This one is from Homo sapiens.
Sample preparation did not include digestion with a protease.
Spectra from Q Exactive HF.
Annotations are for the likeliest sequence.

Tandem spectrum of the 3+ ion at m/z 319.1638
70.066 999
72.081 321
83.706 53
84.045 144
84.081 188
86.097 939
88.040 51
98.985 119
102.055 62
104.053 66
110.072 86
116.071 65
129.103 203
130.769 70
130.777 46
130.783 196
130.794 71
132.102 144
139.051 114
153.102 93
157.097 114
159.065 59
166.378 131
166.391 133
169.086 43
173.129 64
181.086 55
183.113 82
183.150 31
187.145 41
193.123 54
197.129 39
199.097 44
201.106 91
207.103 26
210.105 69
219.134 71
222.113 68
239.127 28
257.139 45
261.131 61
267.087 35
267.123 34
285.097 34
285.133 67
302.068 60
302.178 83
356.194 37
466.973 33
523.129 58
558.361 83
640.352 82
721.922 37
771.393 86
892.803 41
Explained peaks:
132.102 y1 +I
219.134 y2 +S
356.194 y3 +H
640.352 y5 +QR
771.393 y6 +M
157.097 a2
70.066 P immonium
84.045 Q-NH3 immonium
86.097 L/I immonium
104.053 M immonium
110.072 H immonium
Matches:
- SPMQRHSI [98%]
Modifications: none | Precursor mass error: -1.0 ppm | Cleavages seen: 5 of 7 | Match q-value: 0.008 | Residues the ladder does not order: S1-P2, Q4-R5